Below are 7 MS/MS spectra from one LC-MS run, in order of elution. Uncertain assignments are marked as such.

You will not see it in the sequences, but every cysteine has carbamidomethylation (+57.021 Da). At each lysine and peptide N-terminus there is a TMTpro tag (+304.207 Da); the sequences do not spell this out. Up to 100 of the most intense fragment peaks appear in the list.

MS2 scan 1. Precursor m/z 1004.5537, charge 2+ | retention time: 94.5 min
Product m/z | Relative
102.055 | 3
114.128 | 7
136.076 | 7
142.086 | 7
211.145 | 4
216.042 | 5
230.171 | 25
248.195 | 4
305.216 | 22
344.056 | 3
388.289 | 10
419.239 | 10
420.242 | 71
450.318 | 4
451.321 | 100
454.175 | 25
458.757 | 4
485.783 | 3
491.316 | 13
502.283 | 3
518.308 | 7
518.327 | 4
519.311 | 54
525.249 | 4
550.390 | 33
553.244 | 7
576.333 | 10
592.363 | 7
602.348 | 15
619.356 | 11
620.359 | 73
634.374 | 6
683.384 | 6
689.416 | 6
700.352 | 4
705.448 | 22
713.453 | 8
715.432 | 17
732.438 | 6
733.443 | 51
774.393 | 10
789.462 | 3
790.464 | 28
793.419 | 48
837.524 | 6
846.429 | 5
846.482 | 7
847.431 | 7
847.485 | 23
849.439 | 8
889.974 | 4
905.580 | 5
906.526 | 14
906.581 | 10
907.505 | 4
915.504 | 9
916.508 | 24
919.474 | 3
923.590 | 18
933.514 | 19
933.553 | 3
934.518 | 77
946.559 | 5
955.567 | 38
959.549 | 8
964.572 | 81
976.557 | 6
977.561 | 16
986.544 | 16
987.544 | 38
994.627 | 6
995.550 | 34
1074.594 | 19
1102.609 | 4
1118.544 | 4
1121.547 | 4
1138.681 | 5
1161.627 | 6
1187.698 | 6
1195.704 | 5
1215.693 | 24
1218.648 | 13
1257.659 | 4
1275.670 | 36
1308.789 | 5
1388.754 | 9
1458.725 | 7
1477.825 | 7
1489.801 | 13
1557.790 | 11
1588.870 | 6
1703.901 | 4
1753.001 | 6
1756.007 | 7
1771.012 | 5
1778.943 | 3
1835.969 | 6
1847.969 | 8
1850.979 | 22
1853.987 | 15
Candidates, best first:
1. DVTIGGSAPIY[Phospho]VK	0.99
Calculated mass: 2007.0939 Da
Precursor error: -0.5 ppm
Share of listed intensity explained: 66%
Neutral mass: 2007.093 Da
Interpreted peaks: y1 451.321; y2 550.390; y3 793.419; y6 1074.594; y7 1161.627; y8 1218.648; y9 1275.670; y10 1388.754; y11 1489.801; y12 1588.870; b1 420.242; b2 519.311; b3 620.359; b4 733.443; b5 790.464; b6 847.485; b7 934.518; b9 1102.609; b10 1215.693; b11 1458.725; b12 1557.790; y9-H2O 1257.659; b3-H2O 602.348; b4-H2O 715.432; b7-H2O 916.508; b8-H2O 987.544; a2 491.316; a3 592.363; a4 705.448; a7 906.526; a10 1187.698; p-H3PO4²⁺ 955.567; p-H2O²⁺ 995.550; int(PI) 211.145; int(PIY[Phospho]) 454.175; int(PIY[Phospho]V) 553.244; imm. Y 136.076; imm. Y(ph) 216.042; cleaved tag 305.216

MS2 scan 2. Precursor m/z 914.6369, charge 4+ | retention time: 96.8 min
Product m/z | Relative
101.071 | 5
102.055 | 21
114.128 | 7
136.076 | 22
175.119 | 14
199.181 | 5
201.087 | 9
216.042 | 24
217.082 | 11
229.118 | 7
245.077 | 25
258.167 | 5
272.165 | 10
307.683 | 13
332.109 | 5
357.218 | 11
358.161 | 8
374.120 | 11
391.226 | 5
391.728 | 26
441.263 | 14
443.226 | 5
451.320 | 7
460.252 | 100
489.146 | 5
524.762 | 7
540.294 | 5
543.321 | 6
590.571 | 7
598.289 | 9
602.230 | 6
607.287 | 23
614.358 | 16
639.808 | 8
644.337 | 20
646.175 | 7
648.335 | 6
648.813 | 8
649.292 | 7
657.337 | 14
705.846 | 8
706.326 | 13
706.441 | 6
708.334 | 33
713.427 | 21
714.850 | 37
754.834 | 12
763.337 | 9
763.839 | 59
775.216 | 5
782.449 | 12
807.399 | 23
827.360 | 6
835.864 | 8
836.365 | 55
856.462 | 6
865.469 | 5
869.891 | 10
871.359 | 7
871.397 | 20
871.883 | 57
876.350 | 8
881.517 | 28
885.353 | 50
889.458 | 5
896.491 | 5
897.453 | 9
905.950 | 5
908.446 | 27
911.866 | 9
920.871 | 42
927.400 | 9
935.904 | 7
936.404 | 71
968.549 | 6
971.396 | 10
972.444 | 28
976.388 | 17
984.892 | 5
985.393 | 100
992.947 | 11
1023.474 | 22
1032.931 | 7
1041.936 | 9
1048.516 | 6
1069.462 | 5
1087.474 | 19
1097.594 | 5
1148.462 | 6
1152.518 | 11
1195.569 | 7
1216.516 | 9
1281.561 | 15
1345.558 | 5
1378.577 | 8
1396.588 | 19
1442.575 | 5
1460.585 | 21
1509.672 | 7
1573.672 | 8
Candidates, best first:
1. THAVS[Phospho]VSETDDY[Phospho]AEIIDEEDTYTM[Oxidation]PSTR	0.98
Calculated mass: 3654.5170 Da
Precursor error: +0.4 ppm
Share of listed intensity explained: 87%
Neutral mass: 3654.518 Da
Interpreted peaks: y1 175.119; y4 460.252; y5 607.287; y6 708.334; y7 871.397; y8 972.444; y9 1087.474; y10 1216.516; y11 1345.558; y12 1460.585; y13 1573.672; b2 543.321; b2²⁺ 272.165; b3 614.358; b3²⁺ 307.683; b4 713.427; b4²⁺ 357.218; b8 1195.569; b8²⁺ 598.289; b9²⁺ 648.813; b10²⁺ 706.326; b11²⁺ 763.839; b12²⁺ 885.353; b13²⁺ 920.871; b14²⁺ 985.393; b15²⁺ 1041.936; y4-NH3 443.226; y6-CH4SO 644.337; y7-CH4SO 807.399; y8-CH4SO 908.446; y9-CH4SO 1023.474; y9-H2O 1069.462; y10-CH4SO 1152.518; y11-CH4SO 1281.561; y12-CH4SO 1396.588; y12-H2O 1442.575; y13-CH4SO 1509.672; b5-H3PO4 782.449; b5-H3PO4²⁺ 391.728; b6-H3PO4 881.517; b6-H3PO4²⁺ 441.263; b7-H3PO4 968.549; b7-H2O 1048.516; b7-H2O²⁺ 524.762; b8-H3PO4 1097.594; b9-H2O²⁺ 639.808; b10-H3PO4²⁺ 657.337; b11-H3PO4²⁺ 714.850; b11-H2O²⁺ 754.834; b12-H3PO4²⁺ 836.365; b12-H2O²⁺ 876.350; b13-H3PO4²⁺ 871.883; b13-H2O²⁺ 911.866; b14-H3PO4²⁺ 936.404; b14-H2O²⁺ 976.388; b15-H3PO4²⁺ 992.947; b15-H2O²⁺ 1032.931; int(AE) 201.087; int(SE) 217.082; int(ID) 229.118; int(DE) 245.077; int(TDD) 332.109; int(IDE) 358.161; int(DEE) 374.120; int(DEED) 489.146; imm. E 102.055; imm. Y 136.076; imm. Y(ph) 216.042

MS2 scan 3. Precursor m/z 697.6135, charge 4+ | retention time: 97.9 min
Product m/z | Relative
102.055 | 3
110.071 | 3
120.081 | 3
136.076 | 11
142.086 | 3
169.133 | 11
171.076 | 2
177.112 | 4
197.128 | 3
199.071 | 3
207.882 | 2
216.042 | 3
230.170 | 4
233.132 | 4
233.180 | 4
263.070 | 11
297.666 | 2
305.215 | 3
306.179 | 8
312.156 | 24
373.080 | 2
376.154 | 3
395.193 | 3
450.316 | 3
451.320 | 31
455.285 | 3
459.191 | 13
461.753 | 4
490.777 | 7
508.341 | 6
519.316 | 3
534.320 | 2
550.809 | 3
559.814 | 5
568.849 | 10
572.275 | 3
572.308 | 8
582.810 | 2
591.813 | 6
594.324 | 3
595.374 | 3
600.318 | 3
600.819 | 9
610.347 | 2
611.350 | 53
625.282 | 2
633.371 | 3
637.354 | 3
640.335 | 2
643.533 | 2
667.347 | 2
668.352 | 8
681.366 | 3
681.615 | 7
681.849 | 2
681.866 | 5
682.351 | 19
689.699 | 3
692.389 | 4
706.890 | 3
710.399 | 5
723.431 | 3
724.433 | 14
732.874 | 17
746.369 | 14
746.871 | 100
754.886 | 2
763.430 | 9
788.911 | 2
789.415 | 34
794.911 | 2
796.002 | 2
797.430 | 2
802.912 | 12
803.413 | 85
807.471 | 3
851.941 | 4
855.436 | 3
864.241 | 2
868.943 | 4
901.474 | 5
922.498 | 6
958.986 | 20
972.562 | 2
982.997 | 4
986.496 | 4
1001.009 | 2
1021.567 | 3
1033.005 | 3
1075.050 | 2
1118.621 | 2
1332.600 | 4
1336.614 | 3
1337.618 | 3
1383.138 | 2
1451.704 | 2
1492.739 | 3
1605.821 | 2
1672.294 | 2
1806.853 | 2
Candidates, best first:
1. Y[Phospho]KYGYEIPVDM[Oxidation]LCK	0.95
2. YKY[Phospho]GYEIPVDM[Oxidation]LCK	0.05
Calculated mass: 2786.4246 Da
Precursor error: +0.1 ppm
Share of listed intensity explained: 66%
Neutral mass: 2786.425 Da
Interpreted peaks for the first candidate: y1 451.320; y2 611.350; y2²⁺ 306.179; y3 724.433; y5 986.496; y7²⁺ 591.813; b2²⁺ 490.777; b3²⁺ 572.308; b4²⁺ 600.819; b5²⁺ 682.351; b6 1492.739; b6²⁺ 746.871; b7 1605.821; b7²⁺ 803.413; b8²⁺ 851.941; b9²⁺ 901.474; b10²⁺ 958.986; y2-NH3 594.324; y2-NH3²⁺ 297.666; y4-CH4SO 807.471; y5-CH4SO 922.498; y6-CH4SO 1021.567; y7-CH4SO 1118.621; y7-CH4SO²⁺ 559.814; y7-H2O²⁺ 582.810; p-CH4SO⁴⁺ 681.615; int(PV-CO) 169.133; int(PV) 197.128; int(DM[Oxidation]) 263.070; int(PVD) 312.156; int(DM[Oxidation]L) 376.154; int(PVDM[Oxidation]) 459.191; int(PVDM[Oxidation]L) 572.275; imm. E 102.055; imm. Y 136.076; imm. Y(ph) 216.042; cleaved tag 305.215; p-CH4SO⁴⁺ iso1 681.866

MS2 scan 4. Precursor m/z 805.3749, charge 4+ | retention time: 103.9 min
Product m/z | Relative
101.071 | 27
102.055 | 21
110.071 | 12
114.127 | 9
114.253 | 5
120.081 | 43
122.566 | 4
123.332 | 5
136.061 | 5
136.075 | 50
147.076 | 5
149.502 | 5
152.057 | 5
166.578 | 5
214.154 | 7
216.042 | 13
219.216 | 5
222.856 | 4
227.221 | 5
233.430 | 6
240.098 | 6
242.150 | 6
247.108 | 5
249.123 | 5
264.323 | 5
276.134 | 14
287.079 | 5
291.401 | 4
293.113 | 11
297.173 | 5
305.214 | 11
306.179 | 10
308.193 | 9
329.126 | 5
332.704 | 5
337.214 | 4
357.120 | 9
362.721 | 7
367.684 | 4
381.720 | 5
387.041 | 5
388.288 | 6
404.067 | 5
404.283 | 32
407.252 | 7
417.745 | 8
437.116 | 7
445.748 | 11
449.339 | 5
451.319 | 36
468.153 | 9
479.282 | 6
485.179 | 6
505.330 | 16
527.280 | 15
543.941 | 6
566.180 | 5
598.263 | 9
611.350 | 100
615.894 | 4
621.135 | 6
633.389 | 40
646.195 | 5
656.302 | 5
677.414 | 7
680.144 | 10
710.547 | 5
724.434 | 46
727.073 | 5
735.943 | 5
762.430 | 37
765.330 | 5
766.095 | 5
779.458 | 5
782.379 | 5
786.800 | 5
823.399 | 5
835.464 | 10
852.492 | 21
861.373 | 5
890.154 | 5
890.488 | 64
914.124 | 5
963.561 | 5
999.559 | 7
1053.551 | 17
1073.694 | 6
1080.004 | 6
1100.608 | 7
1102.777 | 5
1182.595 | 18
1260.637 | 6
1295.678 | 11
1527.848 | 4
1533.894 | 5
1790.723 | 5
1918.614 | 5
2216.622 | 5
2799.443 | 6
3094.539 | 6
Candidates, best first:
1. VTQEQYELY[Phospho]CEM[Oxidation]GSTFQLCK	0.85
2. VTQEQYELYCEM[Oxidation]GS[Phospho]TFQLCK	0.10
Calculated mass: 3217.4668 Da
Precursor error: +1.1 ppm
Share of listed intensity explained: 65%
Neutral mass: 3217.470 Da
Interpreted peaks for the first candidate: y1 451.319; y2 611.350; y2²⁺ 306.179; y3 724.434; y3²⁺ 362.721; y4 852.492; y5 999.559; y6 1100.608; b1 404.283; b2 505.330; b3 633.389; b4 762.430; b5 890.488; b6 1053.551; b7 1182.595; b8 1295.678; y4-NH3 835.464; int(QL-CO) 214.154; int(QL) 242.150; int(TF) 249.123; int(FQ) 276.134; int(YE) 293.113; int(LY[Phospho]-CO) 329.126; int(LY[Phospho]) 357.120; int(Y[Phospho]C) 404.067; int(CEM[Oxidation]) 437.116; int(ELY[Phospho]C) 646.195; int(Y[Phospho]CEM[Oxidation]) 680.144; imm. Q 101.071; imm. E 102.055; imm. F 120.081; imm. Y 136.075; imm. Y(ph) 216.042; cleaved tag 305.214

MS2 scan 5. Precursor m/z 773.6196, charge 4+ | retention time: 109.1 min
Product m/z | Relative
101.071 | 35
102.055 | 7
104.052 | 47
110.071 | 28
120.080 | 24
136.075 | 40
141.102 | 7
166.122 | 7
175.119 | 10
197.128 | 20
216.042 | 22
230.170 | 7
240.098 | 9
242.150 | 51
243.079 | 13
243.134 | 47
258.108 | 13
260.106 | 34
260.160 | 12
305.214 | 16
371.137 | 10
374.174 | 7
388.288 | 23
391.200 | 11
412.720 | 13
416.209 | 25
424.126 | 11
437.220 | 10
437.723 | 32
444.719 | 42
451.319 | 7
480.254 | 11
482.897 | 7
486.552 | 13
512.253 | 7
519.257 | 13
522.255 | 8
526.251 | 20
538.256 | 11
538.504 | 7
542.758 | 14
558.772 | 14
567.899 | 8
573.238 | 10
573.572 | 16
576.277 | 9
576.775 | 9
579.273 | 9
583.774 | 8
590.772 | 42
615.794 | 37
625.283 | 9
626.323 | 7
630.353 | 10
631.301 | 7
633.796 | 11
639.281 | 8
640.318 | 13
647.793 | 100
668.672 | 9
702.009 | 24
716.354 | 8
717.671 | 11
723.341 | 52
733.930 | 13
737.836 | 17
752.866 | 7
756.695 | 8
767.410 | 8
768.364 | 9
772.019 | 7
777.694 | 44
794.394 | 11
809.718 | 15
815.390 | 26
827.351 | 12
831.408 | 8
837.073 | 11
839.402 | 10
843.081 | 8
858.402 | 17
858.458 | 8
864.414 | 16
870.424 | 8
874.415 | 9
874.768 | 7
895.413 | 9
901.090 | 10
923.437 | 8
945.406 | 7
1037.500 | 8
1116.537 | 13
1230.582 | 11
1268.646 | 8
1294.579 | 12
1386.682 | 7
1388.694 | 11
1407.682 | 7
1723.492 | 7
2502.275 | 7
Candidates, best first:
1. M[Oxidation]QNHGYENPTY[Phospho]KYLEQMQI	0.45
2. M[Oxidation]QNHGYENPTYKY[Phospho]LEQMQI	0.30
3. M[Oxidation]QNHGYENPT[Phospho]YKYLEQMQI	0.25
Neutral mass: 3090.449 Da
Interpreted peaks for the first candidate: y2 260.160; y3 391.200; y4 519.257; b4 831.408; b4²⁺ 416.209; b5²⁺ 444.719; b6²⁺ 526.251; b7²⁺ 590.772; b8 1294.579; b8²⁺ 647.793; b12³⁺ 723.341; b13³⁺ 777.694; b14³⁺ 815.390; b15³⁺ 858.402; b16³⁺ 901.090; y2-H2O 242.150; y2-NH3 243.134; y3-NH3 374.174; b3-CH4SO 630.353; b4-CH4SO 767.410; b5-H2O 870.424; b7-CH4SO 1116.537; b8-CH4SO 1230.582; b8-NH3²⁺ 639.281; b10-H2O²⁺ 737.836; int(EQ-H2O) 240.098; int(EQ) 258.108; int(QM) 260.106; int(Y[Phospho]KY) 839.402; int(PTY[Phospho]KY) 1037.500; imm. Q 101.071; imm. E 102.055; imm. M 104.052; imm. H 110.071; imm. Y 136.075; imm. Y(ph) 216.042; cleaved tag 305.214

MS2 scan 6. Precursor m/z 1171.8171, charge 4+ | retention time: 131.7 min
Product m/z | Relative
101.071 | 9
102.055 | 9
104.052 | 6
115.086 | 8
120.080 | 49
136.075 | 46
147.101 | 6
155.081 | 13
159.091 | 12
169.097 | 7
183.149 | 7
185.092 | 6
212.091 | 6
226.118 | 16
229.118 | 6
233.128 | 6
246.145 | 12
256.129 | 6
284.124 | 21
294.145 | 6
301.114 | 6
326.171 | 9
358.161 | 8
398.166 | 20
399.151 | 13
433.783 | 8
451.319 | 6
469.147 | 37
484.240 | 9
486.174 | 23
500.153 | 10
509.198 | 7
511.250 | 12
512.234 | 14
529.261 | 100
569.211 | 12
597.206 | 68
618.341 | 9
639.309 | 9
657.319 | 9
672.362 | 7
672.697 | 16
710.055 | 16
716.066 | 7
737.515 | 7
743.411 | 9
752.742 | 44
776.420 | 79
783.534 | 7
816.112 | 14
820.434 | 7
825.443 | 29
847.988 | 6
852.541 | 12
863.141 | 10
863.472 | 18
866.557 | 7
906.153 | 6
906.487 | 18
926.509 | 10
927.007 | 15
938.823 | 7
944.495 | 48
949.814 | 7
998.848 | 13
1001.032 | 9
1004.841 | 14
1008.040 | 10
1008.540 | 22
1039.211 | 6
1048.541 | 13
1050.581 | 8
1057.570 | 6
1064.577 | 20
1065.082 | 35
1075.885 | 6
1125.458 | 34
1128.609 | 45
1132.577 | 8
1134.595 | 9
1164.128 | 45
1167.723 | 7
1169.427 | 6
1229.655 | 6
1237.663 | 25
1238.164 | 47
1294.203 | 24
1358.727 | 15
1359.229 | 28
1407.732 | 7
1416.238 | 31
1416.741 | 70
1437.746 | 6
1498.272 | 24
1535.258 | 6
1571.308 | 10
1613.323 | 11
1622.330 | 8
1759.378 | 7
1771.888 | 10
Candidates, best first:
1. KEPEERPTFEYLQAFLEDYFTSTEPQY[Phospho]QPGENL	0.98
Calculated mass: 4683.2231 Da
Precursor error: +3.4 ppm
Share of listed intensity explained: 77%
Neutral mass: 4683.239 Da
Interpreted peaks: y2 246.145; y5 529.261; y6 657.319; y9 1125.458; b1 737.515; b2 866.557; b2²⁺ 433.783; b10²⁺ 926.509; b11²⁺ 1008.040; b11³⁺ 672.362; b12²⁺ 1064.577; b12³⁺ 710.055; b13²⁺ 1128.609; b13³⁺ 752.742; b14²⁺ 1164.128; b14³⁺ 776.420; b15²⁺ 1237.663; b15³⁺ 825.443; b16²⁺ 1294.203; b16³⁺ 863.141; b17²⁺ 1358.727; b17³⁺ 906.153; b18²⁺ 1416.238; b18³⁺ 944.495; b19³⁺ 998.848; b20²⁺ 1571.308; y2-NH3 229.118; y3-NH3 358.161; y5-H2O 511.250; y5-NH3 512.234; y6-H2O 639.309; b18-NH3²⁺ 1407.732; b21-NH3²⁺ 1613.323; b24-NH3²⁺ 1771.888; int(PG) 155.081; int(PQ) 226.118; int(PGE) 284.124; int(GEN) 301.114; int(PGEN) 398.166; int(PQY[Phospho]) 469.147; int(QY[Phospho]Q) 500.153; int(PQY[Phospho]Q) 597.206; imm. Q 101.071; imm. E 102.055; imm. F 120.080; imm. Y 136.075; b11³⁺ iso1 672.697; b16³⁺ iso1 863.472; b17³⁺ iso1 906.487; b10²⁺ iso1 927.007; b11²⁺ iso1 1008.540; b12²⁺ iso1 1065.082; b15²⁺ iso1 1238.164; b17²⁺ iso1 1359.229; b18²⁺ iso1 1416.741

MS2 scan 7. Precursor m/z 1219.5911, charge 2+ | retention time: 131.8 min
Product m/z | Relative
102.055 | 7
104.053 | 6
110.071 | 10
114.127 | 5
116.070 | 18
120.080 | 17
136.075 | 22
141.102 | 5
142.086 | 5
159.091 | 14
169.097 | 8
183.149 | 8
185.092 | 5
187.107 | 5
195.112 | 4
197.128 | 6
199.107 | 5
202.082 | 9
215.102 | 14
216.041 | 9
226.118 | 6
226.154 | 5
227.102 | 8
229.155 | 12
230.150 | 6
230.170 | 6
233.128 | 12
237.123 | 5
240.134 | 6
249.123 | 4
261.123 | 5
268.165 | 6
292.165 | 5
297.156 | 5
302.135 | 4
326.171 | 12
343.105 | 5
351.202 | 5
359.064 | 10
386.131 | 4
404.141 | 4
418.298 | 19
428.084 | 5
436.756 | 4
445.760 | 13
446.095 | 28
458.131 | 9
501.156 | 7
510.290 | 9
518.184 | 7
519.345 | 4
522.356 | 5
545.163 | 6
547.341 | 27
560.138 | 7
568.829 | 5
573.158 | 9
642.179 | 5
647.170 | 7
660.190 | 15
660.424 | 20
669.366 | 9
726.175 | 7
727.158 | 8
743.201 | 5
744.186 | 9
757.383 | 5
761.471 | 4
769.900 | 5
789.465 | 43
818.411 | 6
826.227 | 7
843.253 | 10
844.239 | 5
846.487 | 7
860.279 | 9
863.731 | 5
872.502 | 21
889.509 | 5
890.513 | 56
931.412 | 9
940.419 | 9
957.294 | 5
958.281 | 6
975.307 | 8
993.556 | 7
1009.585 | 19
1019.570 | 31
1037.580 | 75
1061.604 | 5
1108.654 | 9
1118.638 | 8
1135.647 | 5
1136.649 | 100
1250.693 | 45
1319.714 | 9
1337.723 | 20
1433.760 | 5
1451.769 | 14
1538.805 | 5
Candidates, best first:
1. LELETFVNSNSDY[Phospho]VDVLP	0.95
Calculated mass: 2437.1626 Da
Precursor error: +2.1 ppm
Share of listed intensity explained: 64%
Neutral mass: 2437.168 Da
Interpreted peaks: y1 116.070; y2 229.155; b1 418.298; b2 547.341; b3 660.424; b4 789.465; b5 890.513; b6 1037.580; b7 1136.649; b8 1250.693; b9 1337.723; b10 1451.769; b11 1538.805; b5-H2O 872.502; b6-H2O 1019.570; b7-H2O 1118.638; b9-H2O 1319.714; b10-H2O 1433.760; a2 519.345; a4 761.471; a6 1009.585; a7 1108.654; int(VD-CO) 187.107; int(NS) 202.082; int(VD) 215.102; int(TF) 249.123; int(Y[Phospho]V) 343.105; int(DY[Phospho]) 359.064; int(SNSD) 404.141; int(SDY[Phospho]-H2O) 428.084; int(SDY[Phospho]) 446.095; int(DY[Phospho]V) 458.131; int(SDY[Phospho]V) 545.163; int(NSDY[Phospho]) 560.138; int(DY[Phospho]VD) 573.158; imm. E 102.055; imm. F 120.080; imm. Y 136.075; imm. Y(ph) 216.041

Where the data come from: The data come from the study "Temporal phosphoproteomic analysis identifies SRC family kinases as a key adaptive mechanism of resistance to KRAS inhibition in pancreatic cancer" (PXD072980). The sample analysed here came from Homo sapiens. The sample: material: pancreatic cancer cells. Digestion enzyme: trypsin. Data were collected with HCD fragmentation on Orbitrap Exploris 480.